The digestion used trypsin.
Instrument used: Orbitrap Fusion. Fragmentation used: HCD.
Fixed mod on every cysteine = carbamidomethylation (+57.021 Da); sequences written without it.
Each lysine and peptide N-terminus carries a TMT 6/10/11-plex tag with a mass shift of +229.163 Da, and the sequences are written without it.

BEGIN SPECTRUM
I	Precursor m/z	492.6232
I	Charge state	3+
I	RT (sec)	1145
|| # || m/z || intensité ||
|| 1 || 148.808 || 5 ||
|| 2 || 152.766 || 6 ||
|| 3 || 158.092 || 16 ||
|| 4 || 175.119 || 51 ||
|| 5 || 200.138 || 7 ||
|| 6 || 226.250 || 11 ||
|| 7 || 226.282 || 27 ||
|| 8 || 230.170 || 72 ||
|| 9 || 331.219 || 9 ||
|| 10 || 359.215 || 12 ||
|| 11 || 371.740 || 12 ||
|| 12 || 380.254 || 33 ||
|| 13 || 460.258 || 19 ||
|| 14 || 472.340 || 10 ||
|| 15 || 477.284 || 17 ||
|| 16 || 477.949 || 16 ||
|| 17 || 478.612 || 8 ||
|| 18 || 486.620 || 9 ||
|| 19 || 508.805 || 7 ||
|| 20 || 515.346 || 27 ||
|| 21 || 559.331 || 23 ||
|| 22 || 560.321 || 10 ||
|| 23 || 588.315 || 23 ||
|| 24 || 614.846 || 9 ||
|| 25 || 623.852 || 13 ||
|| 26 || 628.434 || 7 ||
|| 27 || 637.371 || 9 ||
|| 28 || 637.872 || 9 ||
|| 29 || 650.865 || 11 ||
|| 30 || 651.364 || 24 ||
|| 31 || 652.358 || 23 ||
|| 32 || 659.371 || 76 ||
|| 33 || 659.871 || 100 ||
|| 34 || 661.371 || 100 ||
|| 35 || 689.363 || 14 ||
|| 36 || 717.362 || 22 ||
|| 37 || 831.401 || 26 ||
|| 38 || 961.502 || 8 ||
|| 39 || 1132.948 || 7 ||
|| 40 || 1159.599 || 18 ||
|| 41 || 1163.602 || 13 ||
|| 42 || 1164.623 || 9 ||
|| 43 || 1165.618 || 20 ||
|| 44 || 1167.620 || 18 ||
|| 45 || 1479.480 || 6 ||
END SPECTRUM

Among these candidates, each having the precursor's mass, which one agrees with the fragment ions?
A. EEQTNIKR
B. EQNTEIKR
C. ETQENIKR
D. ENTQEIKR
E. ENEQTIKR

The peptide is ETQENIKR (C). Totals of matched b and y ions: 7 for A, 5 for B, 10 for C, 5 for D and 5 for E.

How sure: confident, 99%
Interpreted peaks:
mz,ion
158.09,y1-NH3
175.12,y1
230.17,cleaved tag
331.22,a1
359.22,b1
371.74,y4-NH3^2
380.25,y4^2
460.26,b2
486.62,precursor-H2O^3
508.81,y6^2
515.35,y2-NH3
559.33,y7^2
560.32,a3
588.32,b3
628.43,y3-NH3
651.36,b7^2
689.36,a4
717.36,b4
831.40,b5